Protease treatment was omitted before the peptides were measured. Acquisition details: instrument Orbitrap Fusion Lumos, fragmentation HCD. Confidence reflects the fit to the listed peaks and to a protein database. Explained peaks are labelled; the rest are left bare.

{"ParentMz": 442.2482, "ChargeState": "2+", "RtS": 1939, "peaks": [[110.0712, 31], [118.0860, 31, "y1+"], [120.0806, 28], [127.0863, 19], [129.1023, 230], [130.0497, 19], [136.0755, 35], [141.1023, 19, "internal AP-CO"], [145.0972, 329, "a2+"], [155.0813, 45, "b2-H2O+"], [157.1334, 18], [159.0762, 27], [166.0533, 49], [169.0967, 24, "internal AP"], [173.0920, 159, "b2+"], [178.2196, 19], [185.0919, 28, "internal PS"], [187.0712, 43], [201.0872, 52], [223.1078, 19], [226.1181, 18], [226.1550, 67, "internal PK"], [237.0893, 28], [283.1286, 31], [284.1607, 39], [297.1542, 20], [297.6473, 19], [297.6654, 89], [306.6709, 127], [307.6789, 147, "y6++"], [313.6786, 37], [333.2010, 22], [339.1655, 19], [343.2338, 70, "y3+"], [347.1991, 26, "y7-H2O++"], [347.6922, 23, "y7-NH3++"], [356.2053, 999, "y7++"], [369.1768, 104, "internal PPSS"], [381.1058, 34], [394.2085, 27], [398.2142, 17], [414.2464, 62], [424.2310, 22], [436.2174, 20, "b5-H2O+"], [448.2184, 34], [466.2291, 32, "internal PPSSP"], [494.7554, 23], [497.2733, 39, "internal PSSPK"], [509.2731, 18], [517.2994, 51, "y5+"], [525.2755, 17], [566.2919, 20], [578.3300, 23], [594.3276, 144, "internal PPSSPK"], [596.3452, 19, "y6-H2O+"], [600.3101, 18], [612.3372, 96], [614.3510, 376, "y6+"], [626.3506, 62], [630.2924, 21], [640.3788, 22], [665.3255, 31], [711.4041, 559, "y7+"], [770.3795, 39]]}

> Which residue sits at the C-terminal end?
Valine, V.

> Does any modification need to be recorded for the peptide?
No, nothing to report.

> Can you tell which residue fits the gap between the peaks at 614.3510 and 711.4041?
Delta = 97.0531; match: proline (P) (residue mass 97.0528).

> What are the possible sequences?
- TAPPSSPKV (99%)

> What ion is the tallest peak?
What appears at m/z 356.2053 is y7++, namely the last 7 residues (PPSSPKV), charge 2+.

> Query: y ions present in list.
y1, y3, y5, y6 and y7.